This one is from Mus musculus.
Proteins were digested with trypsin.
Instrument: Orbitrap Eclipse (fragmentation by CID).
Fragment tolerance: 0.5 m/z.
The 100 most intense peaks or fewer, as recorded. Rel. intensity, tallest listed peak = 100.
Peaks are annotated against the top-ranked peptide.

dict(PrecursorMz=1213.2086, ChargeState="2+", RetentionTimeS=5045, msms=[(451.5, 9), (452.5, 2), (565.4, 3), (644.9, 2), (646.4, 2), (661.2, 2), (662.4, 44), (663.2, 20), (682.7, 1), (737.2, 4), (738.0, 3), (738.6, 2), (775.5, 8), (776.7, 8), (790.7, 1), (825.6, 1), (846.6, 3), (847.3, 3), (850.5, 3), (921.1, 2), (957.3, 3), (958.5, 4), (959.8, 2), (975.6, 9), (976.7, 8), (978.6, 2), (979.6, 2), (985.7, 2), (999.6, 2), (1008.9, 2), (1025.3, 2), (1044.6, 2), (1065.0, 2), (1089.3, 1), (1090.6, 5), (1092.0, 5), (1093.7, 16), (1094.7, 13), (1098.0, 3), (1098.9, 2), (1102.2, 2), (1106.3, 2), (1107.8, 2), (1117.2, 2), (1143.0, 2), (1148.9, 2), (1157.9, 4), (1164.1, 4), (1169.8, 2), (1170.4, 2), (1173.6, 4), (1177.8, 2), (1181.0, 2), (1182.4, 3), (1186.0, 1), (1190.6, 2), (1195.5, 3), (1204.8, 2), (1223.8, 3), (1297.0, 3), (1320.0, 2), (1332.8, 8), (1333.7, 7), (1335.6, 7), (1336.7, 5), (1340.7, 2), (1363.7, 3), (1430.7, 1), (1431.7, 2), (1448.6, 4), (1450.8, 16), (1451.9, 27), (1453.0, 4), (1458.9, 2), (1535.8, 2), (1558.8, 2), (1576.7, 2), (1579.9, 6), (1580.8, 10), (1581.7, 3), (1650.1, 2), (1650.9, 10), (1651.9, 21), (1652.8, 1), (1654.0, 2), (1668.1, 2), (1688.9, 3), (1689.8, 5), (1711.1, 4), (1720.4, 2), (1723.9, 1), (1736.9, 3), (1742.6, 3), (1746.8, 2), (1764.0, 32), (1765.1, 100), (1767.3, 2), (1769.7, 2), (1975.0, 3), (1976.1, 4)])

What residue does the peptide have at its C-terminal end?
Lysine, K.

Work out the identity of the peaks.
451.5 y1 +K(tmtpro), 565.4 y2 +N, 662.4 y3 +P, 775.5 y4 +L, 846.6 y5 +A, 975.6 y6 +E, 1090.6 y7 +D, 1332.8 y9 +EI, 1688.9 y12 +LQD, 850.5 b2 +(tmtpro)-K(tmtpro)L, 1093.7 b4 +QD, 1450.8 b7 +EID, 1579.9 b8 +E, 1650.9 b9 +A, 1764.0 b10 +L, 1975.0 b12 +PN, 958.5 y6-17, 452.5 y1 M+1, 663.2 y3 M+1, 1094.7 b4 M+1, 1333.7 y9 M+1

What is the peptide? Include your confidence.
(tmtpro)-K(tmtpro)LQDEIDEALPNK(tmtpro)
Posterior probability: 99%

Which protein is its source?
Cytochrome P450 3A11 (Cyp3a11, Q64459), residues 331 to 343.

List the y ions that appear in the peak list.
y1, y2, y3, y4, y5, y6, y7, y9 and y12.

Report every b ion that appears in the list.
b2, b4, b7, b8, b9, b10 and b12.

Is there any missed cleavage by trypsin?
After K1; 1 in total.